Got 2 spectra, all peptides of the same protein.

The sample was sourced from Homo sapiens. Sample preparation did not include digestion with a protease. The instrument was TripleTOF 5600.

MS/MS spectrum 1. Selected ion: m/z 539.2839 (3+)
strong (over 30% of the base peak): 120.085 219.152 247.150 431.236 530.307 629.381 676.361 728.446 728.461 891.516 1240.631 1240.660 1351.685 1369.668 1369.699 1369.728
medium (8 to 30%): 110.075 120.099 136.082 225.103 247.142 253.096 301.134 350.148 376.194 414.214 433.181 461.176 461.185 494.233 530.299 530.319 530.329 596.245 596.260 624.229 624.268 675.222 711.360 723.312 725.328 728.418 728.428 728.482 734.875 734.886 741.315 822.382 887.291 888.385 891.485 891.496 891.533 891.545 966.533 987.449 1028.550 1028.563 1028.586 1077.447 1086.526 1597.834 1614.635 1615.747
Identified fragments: 431.236 [y4], 530.307 [y5], 629.381 [y6], 728.446 [y7], 891.496 [y8], 1028.563 [y9], 1240.631 [y11], 1369.699 [y12], 734.886 [y13^2+], 247.142 [b2], 376.194 [b3], 725.328 [b6], 888.385 [b7], 987.449 [b8], 494.233 [b8^2+], 1086.526 [b9], 414.214 [y4-17], 1351.685 [y12-18], 676.361 [y12-18^2+], 120.085 [a1], 219.152 [a2], 225.103 [DH-28 internal], 253.096 [DH internal], 301.134 [HY internal], 350.148 [PDH internal]
Putative peptide: FVEPDHYVVVGAQR
Posterior probability: 99%

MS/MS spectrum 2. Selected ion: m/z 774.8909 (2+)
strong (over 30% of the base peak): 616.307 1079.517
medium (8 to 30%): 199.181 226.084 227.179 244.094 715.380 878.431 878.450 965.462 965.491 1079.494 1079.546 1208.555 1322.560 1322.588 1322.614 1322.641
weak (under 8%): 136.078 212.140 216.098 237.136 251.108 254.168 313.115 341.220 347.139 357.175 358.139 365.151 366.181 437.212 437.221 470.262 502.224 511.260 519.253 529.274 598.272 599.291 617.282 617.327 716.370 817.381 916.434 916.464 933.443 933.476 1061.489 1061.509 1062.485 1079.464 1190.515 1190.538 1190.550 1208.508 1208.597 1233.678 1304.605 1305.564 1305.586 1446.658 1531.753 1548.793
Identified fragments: 519.253 [y5], 616.307 [y6], 715.380 [y7], 878.431 [y8], 965.462 [y9], 1079.517 [y10], 1208.555 [y11], 1322.588 [y12], 227.179 [b2], 341.220 [b3], 470.262 [b4], 933.476 [b8], 216.098 [y3-18], 502.224 [y5-17], 599.291 [y6-17], 1061.509 [y10-18], 1062.485 [y10-17], 1190.538 [y11-18], 1304.605 [y12-18], 1305.564 [y12-17], 817.381 [b7-17], 916.434 [b8-17], 199.181 [a2], 226.084 [NE-18 internal], 244.094 [NE internal], 251.108 [SY internal], 347.139 [NSY-18 internal], 357.175 [LNE internal], 358.139 [NEN internal], 365.151 [NSY internal], 511.260 [PREAG internal], 136.078 [imm(Y)]
Putative peptide: LLNENSYVPREAGS
Posterior probability: 99%

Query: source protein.
Transferrin receptor protein 1 (TFRC, P02786).

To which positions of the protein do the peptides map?
LLNENSYVPREAGS (146-159), FVEPDHYVVVGAQR (396-409).

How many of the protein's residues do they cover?
Coverage 4% (28/760 residues).